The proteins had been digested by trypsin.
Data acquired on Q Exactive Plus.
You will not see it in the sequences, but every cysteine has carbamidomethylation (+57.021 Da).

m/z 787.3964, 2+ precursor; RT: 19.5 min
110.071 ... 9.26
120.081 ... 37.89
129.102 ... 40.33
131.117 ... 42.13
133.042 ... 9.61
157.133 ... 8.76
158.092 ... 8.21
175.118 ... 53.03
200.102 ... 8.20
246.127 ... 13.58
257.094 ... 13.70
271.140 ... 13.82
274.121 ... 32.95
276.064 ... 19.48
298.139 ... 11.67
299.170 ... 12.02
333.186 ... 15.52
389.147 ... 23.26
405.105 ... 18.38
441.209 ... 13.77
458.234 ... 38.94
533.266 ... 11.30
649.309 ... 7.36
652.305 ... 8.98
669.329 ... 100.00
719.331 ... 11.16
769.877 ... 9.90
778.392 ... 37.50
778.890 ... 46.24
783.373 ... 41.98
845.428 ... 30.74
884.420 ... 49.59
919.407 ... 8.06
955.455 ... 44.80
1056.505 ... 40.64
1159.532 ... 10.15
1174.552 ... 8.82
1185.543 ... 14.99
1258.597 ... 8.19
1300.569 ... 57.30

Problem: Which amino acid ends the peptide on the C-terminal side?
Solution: That is arginine (R).

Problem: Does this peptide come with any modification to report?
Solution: No modification to report.

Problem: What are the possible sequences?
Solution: QAVVTRAEGEAESAR
Probability correct: 90%
Alternative assignments: -

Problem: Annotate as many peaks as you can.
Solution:
158.092: y1-NH3+
175.118: y1+
200.102: b2+
299.170: b3+
333.186: y3+
458.234: internal TRAE
533.266: y5+
719.331: y7+
778.392: precursor-H2O++
778.890: precursor-NH3++
919.407: y9+
1159.532: y11-NH3+
1258.597: y12-NH3+

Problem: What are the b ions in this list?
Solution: b2 and b3.

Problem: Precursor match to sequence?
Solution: The calculated m/z is 787.4001, so the error is -4.7 ppm.

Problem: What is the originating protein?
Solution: Prohibitin (PTTT1_LOCUS23297, A0A8J9S9C4), residues 209 to 223.

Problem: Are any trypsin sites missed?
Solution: The enzyme failed to cut after R6, giving a count of 1.